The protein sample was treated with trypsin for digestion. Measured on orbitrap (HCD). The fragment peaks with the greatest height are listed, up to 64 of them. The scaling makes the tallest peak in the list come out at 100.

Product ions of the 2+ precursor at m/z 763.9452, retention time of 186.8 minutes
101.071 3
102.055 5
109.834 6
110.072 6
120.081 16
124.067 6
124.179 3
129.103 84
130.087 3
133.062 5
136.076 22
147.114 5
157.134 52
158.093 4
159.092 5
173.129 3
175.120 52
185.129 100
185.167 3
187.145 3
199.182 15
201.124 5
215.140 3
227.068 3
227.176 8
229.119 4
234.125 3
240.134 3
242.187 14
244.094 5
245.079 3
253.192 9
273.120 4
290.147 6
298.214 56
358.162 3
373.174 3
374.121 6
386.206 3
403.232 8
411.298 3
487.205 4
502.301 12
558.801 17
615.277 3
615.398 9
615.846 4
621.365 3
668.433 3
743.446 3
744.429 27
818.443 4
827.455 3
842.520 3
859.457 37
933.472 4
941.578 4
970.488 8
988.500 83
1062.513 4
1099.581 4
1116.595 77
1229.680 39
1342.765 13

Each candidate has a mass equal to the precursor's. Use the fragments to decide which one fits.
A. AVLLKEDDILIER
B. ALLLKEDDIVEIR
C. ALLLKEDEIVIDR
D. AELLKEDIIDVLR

Option C, ALLLKEDEIVIDR.

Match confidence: firm
Annotation: [(175.120, "y1"), (290.147, "y2"), (403.232, "y3"), (502.301, "y4"), (744.429, "y6"), (859.457, "y7"), (988.500, "y8"), (1116.595, "y9"), (558.801, "y9^2"), (1229.680, "y10"), (1342.765, "y11"), (185.129, "b2"), (298.214, "b3"), (411.298, "b4"), (668.433, "b6"), (158.093, "y1-NH3"), (273.120, "y2-NH3"), (386.206, "y3-NH3"), (970.488, "y8-H2O"), (157.134, "a2"), (199.182, "internal LL-CO"), (201.124, "internal ID-CO"), (227.068, "internal ED-H2O"), (227.176, "internal LL"), (229.119, "internal ID"), (242.187, "internal LK"), (245.079, "internal ED"), (358.162, "internal DEI"), (373.174, "internal KED"), (374.121, "internal EDE"), (487.205, "internal EDEI"), (102.055, "E immonium")]